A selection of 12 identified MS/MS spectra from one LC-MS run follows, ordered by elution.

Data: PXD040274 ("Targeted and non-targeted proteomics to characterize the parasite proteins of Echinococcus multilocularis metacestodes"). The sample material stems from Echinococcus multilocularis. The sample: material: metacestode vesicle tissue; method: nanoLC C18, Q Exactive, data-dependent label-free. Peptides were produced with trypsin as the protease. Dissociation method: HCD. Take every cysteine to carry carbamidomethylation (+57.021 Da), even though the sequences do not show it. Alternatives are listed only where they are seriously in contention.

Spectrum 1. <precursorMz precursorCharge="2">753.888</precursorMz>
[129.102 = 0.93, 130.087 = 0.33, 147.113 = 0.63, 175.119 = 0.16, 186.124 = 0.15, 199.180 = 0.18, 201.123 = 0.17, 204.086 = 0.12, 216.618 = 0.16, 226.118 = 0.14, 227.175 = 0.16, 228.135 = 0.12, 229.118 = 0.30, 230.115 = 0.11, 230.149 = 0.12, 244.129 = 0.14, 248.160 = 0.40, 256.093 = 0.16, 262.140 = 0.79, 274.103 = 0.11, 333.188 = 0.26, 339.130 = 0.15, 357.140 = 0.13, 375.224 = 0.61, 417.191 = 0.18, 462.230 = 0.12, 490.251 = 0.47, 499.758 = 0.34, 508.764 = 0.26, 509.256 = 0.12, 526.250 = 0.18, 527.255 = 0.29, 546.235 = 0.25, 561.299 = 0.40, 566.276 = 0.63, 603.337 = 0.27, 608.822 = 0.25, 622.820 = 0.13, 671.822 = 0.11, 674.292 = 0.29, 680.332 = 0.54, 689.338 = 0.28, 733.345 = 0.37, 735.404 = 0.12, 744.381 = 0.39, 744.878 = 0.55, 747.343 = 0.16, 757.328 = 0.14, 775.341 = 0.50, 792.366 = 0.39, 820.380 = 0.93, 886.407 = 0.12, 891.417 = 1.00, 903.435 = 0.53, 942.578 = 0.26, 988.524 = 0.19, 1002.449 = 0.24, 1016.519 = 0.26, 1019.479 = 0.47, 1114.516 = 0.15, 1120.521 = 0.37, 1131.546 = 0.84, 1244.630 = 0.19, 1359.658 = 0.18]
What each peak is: y(1)-H2O (129.102), b(9) (1131.546), y(2) (262.140), y(1) (147.113), b(9)++ (566.276), y(3) (375.224), precursor-NH3++ (744.878), b(11)++ (680.332), b(7) (903.435), b(6) (775.341), y(4) (490.251), precursor-H2O++ (744.381), b(8)-H2O++ (499.758), y(1)-NH3 (130.087), internal LD (229.118), b(5) (674.292), y(5) (603.337), b(8)++ (508.764), b(8) (1016.519), b(4) (546.235), b(10) (1244.630), a(8) (988.524), b(3) (417.191), b(11) (1359.658), internal LD-CO (201.123), a(6) (747.343), b(9)-NH3 (1114.516), b(6)-H2O (757.328), y(2)-H2O (244.129), b(10)++ (622.820), internal TK (230.149), b(7)-NH3 (886.407), b(11)-NH3++ (671.822), internal QT (230.115)
Shortlist:
  RMEEQTKLDLDK isolated at M+1 | confident

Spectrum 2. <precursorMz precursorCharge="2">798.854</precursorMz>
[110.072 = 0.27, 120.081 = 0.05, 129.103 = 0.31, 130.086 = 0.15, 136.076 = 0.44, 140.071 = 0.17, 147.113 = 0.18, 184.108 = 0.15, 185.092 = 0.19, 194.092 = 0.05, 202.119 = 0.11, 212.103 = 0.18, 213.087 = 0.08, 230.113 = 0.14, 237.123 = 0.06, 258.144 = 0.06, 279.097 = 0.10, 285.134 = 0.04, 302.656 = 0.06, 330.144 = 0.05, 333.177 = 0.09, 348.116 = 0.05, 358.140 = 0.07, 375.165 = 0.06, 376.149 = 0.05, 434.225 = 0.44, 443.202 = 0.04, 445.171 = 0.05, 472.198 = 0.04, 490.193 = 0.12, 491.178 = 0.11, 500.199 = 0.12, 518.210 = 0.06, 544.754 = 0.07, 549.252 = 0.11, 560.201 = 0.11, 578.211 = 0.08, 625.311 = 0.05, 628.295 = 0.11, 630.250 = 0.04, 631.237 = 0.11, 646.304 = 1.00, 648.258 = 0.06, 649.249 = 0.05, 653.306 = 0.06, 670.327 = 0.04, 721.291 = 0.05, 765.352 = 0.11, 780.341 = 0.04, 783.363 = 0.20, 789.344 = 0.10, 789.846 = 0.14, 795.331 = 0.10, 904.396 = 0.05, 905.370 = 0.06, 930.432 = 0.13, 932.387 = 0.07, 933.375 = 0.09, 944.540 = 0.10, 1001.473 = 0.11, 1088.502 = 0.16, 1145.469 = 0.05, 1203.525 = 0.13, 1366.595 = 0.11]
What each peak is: y(6) (646.304), imm(Y) (136.076), y(4) (434.225), y(1)-H2O (129.103), imm(H) (110.072), y(7) (783.363), b(2)-H2O (212.103), y(1) (147.113), y(10) (1088.502), y(1)-NH3 (130.086), precursor-NH3++ (789.846), b(2) (230.113), y(8) (930.432), y(11) (1203.525), b(4)-H2O (490.193), internal PDTGE (500.199), y(6)-H2O (628.295), y(12) (1366.595), b(4)-NH3 (491.178), y(7)-H2O (765.352), y(9) (1001.473), y(5) (549.252), a(2) (202.119), b(7)-H2O (795.331), precursor-H2O++ (789.344), internal YD (279.097), y(3) (333.177), b(8)-NH3 (933.375), b(5)-NH3 (578.211), b(2)-NH3 (213.087), b(8)-H2O (932.387), y(10)++ (544.754), b(6)-H2O (648.258), y(2)-H2O (258.144), b(3)-H2O (375.165), b(6)-NH3 (649.249), b(3)-NH3 (376.149), imm(F) (120.081), internal FH (285.134), internal SAFH (443.202)
Shortlist:
  QTYDSAFHPDTGEK isolated at M+1 | confident

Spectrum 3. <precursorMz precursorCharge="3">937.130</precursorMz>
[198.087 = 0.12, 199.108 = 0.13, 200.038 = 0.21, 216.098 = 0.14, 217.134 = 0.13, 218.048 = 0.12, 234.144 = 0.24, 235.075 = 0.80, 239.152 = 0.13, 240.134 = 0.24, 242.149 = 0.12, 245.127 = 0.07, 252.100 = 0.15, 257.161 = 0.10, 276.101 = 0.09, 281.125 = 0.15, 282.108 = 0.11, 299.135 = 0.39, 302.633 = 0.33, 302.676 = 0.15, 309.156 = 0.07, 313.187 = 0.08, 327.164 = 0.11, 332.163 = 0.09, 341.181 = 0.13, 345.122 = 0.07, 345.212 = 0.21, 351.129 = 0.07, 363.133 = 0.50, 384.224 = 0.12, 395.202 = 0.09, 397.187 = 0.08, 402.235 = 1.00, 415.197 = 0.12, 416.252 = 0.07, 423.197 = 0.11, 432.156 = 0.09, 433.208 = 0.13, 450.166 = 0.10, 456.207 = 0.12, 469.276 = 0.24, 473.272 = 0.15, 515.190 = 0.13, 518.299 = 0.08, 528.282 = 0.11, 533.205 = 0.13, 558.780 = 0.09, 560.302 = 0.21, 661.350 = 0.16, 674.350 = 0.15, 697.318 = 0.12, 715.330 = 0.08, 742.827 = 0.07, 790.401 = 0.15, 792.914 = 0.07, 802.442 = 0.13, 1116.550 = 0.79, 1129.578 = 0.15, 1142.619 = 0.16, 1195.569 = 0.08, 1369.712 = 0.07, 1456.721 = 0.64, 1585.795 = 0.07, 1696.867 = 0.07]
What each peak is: y(4) (402.235), b(2) (235.075), y(11) (1116.550), y(15) (1456.721), b(3) (363.133), b(3)-CH4SO (299.135), y(2) (234.144), internal APA (240.134), y(6) (560.302), y(7) (661.350), y(8) (790.401), y(5) (473.272), internal PFSTLQ (674.350), y(22)++ (1129.578), internal QS (216.098), internal TP (199.108), internal STPF (433.208), b(5)-H2O (533.205), internal PSGV (341.181), internal PF-CO (217.134), internal LQ (242.149), internal PTQE (456.207), y(4)-H2O (384.224), internal QS-H2O (198.087), internal PTQ (327.164), internal QK (257.161), b(4) (450.166), internal PFS (332.163), internal M[Oxidation]Q (276.101), y(11)++ (558.780), b(4)-H2O (432.156), b(23)-NH3++ (1195.569), internal KPS (313.187), y(16)++ (792.914), internal PTQ-H2O (309.156), internal PF (245.127), b(3)-H2O (345.122)
Shortlist:
  SM[Oxidation]QSTPFSTLQKPSGVPTQETSAPASK isolated at M+1 | confident

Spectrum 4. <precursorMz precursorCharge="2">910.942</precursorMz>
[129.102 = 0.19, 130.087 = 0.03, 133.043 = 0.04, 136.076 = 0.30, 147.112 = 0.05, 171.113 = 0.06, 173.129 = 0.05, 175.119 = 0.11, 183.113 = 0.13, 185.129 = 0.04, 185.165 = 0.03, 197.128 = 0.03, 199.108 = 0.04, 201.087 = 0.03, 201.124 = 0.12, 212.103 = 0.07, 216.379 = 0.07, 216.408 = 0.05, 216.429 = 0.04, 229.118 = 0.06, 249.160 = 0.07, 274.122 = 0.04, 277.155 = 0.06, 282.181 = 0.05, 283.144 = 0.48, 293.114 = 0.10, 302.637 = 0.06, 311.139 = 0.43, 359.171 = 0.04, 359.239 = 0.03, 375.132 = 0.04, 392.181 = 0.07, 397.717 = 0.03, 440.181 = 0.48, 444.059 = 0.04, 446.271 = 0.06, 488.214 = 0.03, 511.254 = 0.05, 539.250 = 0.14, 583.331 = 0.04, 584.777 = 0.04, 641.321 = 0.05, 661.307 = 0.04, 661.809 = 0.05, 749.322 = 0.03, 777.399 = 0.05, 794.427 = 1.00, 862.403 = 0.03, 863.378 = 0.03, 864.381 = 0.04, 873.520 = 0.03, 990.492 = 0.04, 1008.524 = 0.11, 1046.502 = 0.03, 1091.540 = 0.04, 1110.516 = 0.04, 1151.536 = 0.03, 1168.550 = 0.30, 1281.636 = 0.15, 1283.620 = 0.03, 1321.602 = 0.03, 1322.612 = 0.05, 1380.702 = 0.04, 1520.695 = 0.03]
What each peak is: y(7) (794.427), a(2) (283.144), b(3) (440.181), b(2) (311.139), y(10) (1168.550), imm(Y) (136.076), y(11) (1281.636), b(4) (539.250), internal EV-CO (201.124), y(1) (175.119), y(9) (1008.524), internal YE (293.114), internal YEV (392.181), internal PN (212.103), internal EV (229.118), y(4) (446.271), a(4) (511.254), y(11)++ (641.321), y(7)-NH3 (777.399), y(12) (1380.702), internal AI (185.129), internal CVD (375.132), internal IC (274.122), y(10)++ (584.777), imm(C(cam)) (133.043), y(5) (583.331), y(3) (359.239), internal ICVD (488.214), y(7)++ (397.717)
Shortlist:
  FYEVICVDPNHSAIR isolated at M+1 | confident

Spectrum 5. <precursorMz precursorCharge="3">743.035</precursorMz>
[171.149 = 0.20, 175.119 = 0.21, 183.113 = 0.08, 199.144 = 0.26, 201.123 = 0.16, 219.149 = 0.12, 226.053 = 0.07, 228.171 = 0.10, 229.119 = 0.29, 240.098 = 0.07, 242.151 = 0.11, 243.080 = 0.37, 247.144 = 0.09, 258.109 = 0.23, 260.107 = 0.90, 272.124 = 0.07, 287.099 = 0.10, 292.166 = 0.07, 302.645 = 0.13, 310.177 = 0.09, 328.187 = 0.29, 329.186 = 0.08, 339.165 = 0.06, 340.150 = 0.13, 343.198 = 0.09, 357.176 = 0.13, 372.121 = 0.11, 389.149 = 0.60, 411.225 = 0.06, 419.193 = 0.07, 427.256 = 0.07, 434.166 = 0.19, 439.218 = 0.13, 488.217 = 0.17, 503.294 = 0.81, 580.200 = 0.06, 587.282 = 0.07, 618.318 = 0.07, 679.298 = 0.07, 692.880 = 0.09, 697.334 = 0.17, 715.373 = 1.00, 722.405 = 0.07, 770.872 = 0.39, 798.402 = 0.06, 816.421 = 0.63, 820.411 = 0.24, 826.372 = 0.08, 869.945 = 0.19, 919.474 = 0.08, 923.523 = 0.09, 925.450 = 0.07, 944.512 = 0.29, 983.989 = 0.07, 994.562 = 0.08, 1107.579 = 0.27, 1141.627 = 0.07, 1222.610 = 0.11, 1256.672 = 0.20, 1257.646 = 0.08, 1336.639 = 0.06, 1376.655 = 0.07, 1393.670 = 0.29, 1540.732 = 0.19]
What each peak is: y(7) (715.373), b(2) (260.107), y(5) (503.294), y(8) (816.421), b(3) (389.149), y(14)++ (770.872), b(2)-NH3 (243.080), internal EVV (328.187), y(9) (944.512), y(13) (1393.670), internal EV (229.119), y(10) (1107.579), internal VV (199.144), y(15)++ (820.411), internal QE (258.109), y(1) (175.119), internal VV-CO (171.149), y(14) (1540.732), y(16)++ (869.945), internal FGND (434.166), b(4) (488.217), y(13)++ (697.334), internal EV-CO (201.123), internal QEV (357.176), internal VF-CO (219.149), b(3)-NH3 (372.121), y(11) (1222.610), internal GND (287.099), internal EVV-H2O (310.177), internal VF (247.144), y(17)++ (919.474), internal QE-H2O (240.098), y(18)++ (983.989), internal EVVV (427.256), y(6) (618.318), y(13)-NH3 (1376.655), b(5) (587.282), internal YK (292.166), y(8)-H2O (798.402), y(12) (1336.639), internal QEV-H2O (339.165)
Shortlist:
  MQEVVVFGNDYKTPDGTGIR isolated at M+1 | confident

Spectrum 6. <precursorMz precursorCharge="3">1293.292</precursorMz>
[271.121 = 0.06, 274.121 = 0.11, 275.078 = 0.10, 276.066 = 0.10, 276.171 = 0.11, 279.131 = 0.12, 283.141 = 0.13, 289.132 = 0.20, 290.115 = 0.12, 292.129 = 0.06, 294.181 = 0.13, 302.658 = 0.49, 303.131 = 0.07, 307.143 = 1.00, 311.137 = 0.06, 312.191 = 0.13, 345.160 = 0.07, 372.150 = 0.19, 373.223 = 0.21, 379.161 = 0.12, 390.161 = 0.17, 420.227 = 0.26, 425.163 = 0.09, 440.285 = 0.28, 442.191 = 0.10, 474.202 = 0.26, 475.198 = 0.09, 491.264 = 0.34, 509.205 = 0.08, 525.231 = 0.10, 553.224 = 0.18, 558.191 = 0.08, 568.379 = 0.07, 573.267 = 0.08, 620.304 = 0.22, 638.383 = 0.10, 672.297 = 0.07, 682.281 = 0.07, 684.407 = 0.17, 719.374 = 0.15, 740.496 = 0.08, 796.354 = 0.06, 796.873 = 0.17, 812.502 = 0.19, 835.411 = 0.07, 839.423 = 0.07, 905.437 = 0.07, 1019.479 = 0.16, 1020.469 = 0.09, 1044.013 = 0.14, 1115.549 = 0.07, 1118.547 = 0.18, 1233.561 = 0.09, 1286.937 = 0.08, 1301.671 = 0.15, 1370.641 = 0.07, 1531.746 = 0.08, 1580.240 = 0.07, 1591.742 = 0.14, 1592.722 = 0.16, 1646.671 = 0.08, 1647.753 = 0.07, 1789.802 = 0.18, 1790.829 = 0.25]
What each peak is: y(2) (307.143), y(4) (491.264), internal KPTL (440.285), internal EALC (474.202), y(3) (420.227), y(16) (1790.829), y(5) (620.304), internal KPF (373.223), y(2)-H2O (289.132), b(4)-H2O (372.150), y(10) (1118.547), b(5) (553.224), internal PFKPTL (684.407), y(14)++ (796.873), b(4) (390.161), y(9) (1019.479), y(14) (1592.722), y(6) (719.374), y(23)++ (1301.671), internal YF-CO (283.141), internal PTL-H2O (294.181), internal PTL (312.191), internal SQY (379.161), y(2)-NH3 (290.115), internal LC (274.121), internal FK (276.171), internal DC (276.066), internal PTLKPT (638.383), a(5) (525.231), internal CN (275.078), precursor-NH3+++ (1286.937), b(24)-H2O++ (1370.641), b(6)-H2O (682.281), y(28)-NH3++ (1580.240), internal SSQ (303.131), y(8) (905.437), internal ALC (345.160), y(20)++ (1115.549), internal YF (311.137), internal QY (292.129)
Shortlist:
  SSSQYFDCNGKPFKPTLKPTPN[Deamidated]FDVNADVEALCK isolated at M+2 | probable

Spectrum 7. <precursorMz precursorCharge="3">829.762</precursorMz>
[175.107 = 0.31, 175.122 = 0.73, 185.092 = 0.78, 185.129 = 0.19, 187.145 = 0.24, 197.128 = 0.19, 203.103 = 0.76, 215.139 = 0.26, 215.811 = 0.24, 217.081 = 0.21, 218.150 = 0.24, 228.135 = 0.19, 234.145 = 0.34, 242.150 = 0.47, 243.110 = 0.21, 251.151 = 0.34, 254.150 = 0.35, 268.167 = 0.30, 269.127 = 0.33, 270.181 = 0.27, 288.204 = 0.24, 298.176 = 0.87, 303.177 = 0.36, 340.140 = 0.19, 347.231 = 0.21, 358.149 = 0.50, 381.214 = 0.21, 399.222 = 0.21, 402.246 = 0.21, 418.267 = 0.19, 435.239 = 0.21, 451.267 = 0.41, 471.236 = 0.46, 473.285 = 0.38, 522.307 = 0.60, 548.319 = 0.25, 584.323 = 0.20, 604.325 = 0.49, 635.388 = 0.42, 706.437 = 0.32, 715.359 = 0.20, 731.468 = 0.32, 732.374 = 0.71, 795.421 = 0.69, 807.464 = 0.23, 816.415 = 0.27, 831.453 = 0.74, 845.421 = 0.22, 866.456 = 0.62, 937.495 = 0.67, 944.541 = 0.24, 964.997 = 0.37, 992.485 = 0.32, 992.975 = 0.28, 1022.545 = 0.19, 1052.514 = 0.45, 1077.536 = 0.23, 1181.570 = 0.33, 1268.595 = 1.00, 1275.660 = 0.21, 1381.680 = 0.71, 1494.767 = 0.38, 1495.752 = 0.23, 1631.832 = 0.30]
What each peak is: y(11) (1268.595), b(3)-H2O (298.176), b(2)-H2O (185.092), b(2) (203.103), y(1) (175.122), y(12) (1381.680), y(6) (795.421), y(8) (937.495), y(7) (866.456), y(4) (522.307), internal IQ (242.150), y(9) (1052.514), y(5) (635.388), y(3) (451.267), y(13) (1494.767), y(17)++ (964.997), internal HL (251.151), y(10) (1181.570), a(2) (175.107), y(14) (1631.832), y(14)++ (816.415), internal TI (215.139), internal PTVHL (548.319), internal TI-CO (187.145), y(2) (288.204), y(19)-NH3++ (1077.536), internal SE (217.081), internal QN (243.110), internal PTVH (435.239), internal TI-H2O (197.128), internal IA (185.129)
Shortlist:
  TTIQNPTVHLLSEDAACIAYIR isolated at M+1 | probable

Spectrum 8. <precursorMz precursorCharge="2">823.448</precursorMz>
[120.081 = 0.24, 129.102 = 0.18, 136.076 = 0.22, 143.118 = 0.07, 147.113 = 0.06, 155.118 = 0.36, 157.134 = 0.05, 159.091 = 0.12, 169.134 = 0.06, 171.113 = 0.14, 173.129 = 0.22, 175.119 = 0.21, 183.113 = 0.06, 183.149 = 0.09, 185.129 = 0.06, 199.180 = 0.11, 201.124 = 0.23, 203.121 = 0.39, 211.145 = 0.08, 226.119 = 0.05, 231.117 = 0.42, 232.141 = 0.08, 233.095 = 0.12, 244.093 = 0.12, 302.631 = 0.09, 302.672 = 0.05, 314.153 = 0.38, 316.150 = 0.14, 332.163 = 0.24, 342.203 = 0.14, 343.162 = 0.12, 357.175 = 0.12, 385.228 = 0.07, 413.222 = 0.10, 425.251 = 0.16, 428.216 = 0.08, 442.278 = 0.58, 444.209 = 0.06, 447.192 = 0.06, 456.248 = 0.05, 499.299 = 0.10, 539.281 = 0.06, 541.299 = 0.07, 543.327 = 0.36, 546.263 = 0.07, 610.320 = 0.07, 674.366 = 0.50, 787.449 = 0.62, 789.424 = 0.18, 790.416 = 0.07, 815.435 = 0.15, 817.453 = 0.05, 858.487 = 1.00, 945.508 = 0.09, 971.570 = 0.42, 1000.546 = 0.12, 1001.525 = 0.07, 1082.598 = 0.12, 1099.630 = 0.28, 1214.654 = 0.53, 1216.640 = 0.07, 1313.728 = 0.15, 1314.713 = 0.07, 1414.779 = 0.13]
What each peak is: y(8) (858.487), y(7) (787.449), y(4) (442.278), y(11) (1214.654), y(6) (674.366), y(9) (971.570), b(2) (231.117), a(2) (203.121), b(3)-H2O (314.153), y(5) (543.327), y(10) (1099.630), b(3) (332.163), internal TV (201.124), internal TV-CO (173.129), y(1) (175.119), y(4)-NH3 (425.251), y(12) (1313.728), internal TVD (316.150), internal LG (171.113), y(13) (1414.779), y(10)-NH3 (1082.598), internal DQ (244.093), internal MT (233.095), internal VDQ (343.162), internal DQL (357.175), b(4)-H2O (413.222), internal PL-CO (183.149), y(2) (232.141), internal DQLA (428.216), internal PL (211.145), b(5) (546.263), internal LG-CO (143.118), internal LA (185.129), internal TVDQ (444.209), internal MTVD (447.192), internal TV-H2O (183.113), internal LA-CO (157.134), internal VDQL (456.248)
Shortlist:
  VMTVDQLALMTPLGR isolated at M+1 | confident

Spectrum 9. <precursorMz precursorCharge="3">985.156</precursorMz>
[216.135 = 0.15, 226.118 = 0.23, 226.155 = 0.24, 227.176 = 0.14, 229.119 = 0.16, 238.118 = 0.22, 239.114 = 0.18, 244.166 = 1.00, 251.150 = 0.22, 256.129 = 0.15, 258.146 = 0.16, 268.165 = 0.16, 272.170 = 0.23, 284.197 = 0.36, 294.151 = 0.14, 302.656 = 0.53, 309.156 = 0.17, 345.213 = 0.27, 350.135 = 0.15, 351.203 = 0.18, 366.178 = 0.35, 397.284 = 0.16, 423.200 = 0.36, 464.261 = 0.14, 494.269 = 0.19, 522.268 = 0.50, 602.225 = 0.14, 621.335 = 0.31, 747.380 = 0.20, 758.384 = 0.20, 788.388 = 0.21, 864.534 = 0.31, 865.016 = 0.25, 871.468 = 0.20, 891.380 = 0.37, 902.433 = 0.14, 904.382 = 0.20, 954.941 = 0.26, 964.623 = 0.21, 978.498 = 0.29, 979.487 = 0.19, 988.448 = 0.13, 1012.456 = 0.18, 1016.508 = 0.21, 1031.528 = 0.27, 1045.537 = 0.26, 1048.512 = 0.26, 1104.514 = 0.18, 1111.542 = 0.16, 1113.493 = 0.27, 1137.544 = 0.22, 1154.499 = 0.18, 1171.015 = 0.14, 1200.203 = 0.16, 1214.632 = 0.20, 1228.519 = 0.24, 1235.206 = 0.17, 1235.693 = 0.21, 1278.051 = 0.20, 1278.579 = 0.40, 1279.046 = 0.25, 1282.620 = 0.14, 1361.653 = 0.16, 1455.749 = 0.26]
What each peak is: y(2) (244.166), b(5) (522.268), b(4) (423.200), b(3) (366.178), b(6) (621.335), y(9) (1031.528), y(3) (345.213), y(2)-H2O (226.155), b(7) (758.384), b(8) (871.468), a(5) (494.269), b(19)-H2O++ (1104.514), b(2) (229.119), y(11) (1282.620), y(4)-H2O (464.261)
Shortlist:
  VEHGVVHLFMEYLDNHGFTMIHTPK isolated at M+2 | probable

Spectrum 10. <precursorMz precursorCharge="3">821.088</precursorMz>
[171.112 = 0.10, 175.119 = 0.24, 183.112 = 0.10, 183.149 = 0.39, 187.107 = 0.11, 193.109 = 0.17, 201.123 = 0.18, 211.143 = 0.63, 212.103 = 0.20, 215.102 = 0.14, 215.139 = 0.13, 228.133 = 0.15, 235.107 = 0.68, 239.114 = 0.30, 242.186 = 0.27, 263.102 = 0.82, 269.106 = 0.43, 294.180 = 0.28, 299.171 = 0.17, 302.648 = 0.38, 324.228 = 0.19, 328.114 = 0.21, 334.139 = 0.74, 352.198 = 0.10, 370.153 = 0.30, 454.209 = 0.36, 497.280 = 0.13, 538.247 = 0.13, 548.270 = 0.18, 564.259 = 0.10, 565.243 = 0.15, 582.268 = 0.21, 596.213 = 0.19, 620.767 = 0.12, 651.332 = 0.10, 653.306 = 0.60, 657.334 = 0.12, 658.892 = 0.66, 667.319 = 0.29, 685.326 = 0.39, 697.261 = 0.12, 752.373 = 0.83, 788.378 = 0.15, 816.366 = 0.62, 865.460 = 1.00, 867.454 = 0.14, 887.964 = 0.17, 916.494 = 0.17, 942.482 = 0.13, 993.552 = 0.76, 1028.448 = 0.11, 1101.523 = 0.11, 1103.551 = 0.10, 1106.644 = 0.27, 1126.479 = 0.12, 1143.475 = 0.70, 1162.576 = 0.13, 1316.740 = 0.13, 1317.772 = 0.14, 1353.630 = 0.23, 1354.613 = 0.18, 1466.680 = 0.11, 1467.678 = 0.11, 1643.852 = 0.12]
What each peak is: y(7) (865.460), y(6) (752.373), b(2) (263.102), y(8) (993.552), b(3) (334.139), b(10) (1143.475), a(2) (235.107), y(11)++ (658.892), internal PL (211.143), b(7) (816.366), y(5) (653.306), internal HM (269.106), internal PL-CO (183.149), b(6) (685.326), y(3) (454.209), internal THM (370.153), internal TH (239.114), b(6)-H2O (667.319), y(2) (294.180), internal IK (242.186), y(9) (1106.644), internal PDD (328.114), y(4) (582.268), internal PLI (324.228), b(5) (548.270), internal VAQ (299.171), y(15)++ (887.964), a(7) (788.378), y(4)-NH3 (565.243), y(8)++ (497.280), internal PDDPL (538.247), internal LT (215.139), b(11)++ (620.767), a(6) (657.334), b(13) M+1 (1467.678), b(13) (1466.680), b(9) (1028.448), y(4)-H2O (564.259), internal LTH (352.198), internal VA (171.112), internal PDDPLI (651.332)
Shortlist:
  DFALTHMPDDPLIKIVAQCFK isolated at M+2 | confident

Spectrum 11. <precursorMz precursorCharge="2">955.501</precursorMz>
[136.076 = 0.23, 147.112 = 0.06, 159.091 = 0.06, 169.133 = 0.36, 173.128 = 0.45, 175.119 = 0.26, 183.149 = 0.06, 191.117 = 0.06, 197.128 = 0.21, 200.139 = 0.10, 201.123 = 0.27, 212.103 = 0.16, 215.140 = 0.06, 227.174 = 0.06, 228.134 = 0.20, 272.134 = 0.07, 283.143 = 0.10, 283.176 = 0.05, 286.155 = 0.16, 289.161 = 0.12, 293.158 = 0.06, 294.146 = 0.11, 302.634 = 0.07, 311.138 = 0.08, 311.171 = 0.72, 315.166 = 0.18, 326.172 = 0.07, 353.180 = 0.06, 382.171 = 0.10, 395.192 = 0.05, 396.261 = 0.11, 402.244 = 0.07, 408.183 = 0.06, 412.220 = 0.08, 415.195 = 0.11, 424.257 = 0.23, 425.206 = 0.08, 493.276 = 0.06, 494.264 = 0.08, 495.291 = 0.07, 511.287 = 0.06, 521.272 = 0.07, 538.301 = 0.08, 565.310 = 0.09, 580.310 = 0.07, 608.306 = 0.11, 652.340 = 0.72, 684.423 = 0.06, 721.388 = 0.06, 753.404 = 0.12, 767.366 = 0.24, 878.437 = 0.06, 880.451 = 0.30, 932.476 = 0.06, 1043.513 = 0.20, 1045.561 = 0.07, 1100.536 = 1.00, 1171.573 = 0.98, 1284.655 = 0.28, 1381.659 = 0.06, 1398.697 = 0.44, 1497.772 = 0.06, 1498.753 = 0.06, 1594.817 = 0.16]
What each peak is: y(9) (1100.536), y(10) (1171.573), internal NPV (311.171), y(5) (652.340), a(2) (173.128), y(12) (1398.697), internal PV-CO (169.133), y(7) (880.451), y(11) (1284.655), b(2) (201.123), y(1) (175.119), y(6) (767.366), imm(Y) (136.076), internal LNPV (424.257), internal PV (197.128), internal LN (228.134), y(8) (1043.513), b(3) (315.166), internal NP (212.103), y(14) (1594.817), y(2) (289.161), b(6)-NH3 (608.306), internal LN-CO (200.139), y(4) (565.310), b(5)-NH3 (494.264), b(4) (412.220), y(3) (402.244), internal PVNLA (495.291), y(2)-NH3 (272.134), b(7)-NH3 (721.388), y(13) (1497.772), b(5) (511.287), b(5)-H2O (493.276), b(4)-NH3 (395.192)
Shortlist:
  SLNPVNLAGYIDSYINR isolated at M+1 | confident

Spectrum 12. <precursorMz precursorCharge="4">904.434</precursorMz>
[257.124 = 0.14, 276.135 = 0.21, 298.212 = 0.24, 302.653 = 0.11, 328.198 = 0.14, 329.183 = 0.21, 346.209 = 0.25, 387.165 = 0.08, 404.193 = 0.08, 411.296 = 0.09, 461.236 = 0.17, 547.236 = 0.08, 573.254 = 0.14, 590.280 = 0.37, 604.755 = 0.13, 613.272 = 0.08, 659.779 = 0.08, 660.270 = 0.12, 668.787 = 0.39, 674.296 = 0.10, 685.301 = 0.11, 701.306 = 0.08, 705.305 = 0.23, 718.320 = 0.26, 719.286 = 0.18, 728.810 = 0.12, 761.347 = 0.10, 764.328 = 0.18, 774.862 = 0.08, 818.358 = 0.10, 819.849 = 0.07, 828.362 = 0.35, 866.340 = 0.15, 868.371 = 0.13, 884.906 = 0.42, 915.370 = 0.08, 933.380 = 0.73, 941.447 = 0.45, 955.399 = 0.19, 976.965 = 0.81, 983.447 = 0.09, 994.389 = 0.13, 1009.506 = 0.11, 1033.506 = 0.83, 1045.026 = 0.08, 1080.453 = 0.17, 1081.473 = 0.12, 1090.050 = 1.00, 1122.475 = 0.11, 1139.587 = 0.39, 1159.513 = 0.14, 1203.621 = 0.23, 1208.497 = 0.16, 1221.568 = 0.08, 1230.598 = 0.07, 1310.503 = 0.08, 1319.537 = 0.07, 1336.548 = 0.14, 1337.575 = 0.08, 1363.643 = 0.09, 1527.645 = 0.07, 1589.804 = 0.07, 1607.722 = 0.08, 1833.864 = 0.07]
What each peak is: y(19)++ (1090.050), y(18)++ (1033.506), y(17)++ (976.965), b(9) (933.380), y(16)++ (941.447), y(15)++ (884.906), y(20)++ (1139.587), b(12)++ (668.787), y(5) (590.280), y(14)++ (828.362), b(13)++ (718.320), y(3) (346.209), internal LIA (298.212), y(21)++ (1203.621), y(6) (705.305), y(3)-NH3 (329.183), internal FQ (276.135), y(8) (955.399), y(13)++ (764.328), y(4) (461.236), b(10) (1080.453), b(11) (1208.497), b(5) (573.254), y(3)-H2O (328.198), b(12) (1336.548), internal QQ (257.124), b(11)++ (604.755), y(7) (868.371), y(12)++ (728.810), b(12)-NH3++ (660.270), y(11)++ (685.301), b(6) (674.296), b(8) (818.358), internal LIAL (411.296), b(9)-H2O (915.370), b(14)++ (774.862), internal FQQ (404.193), b(12)-H2O++ (659.779), b(12)-NH3 (1319.537), y(14)-NH3++ (819.849), y(13) (1527.645)
Shortlist:
  DVKDDTSGDFQQVLIALLQASREESYDEDQAK isolated at M+1 | confident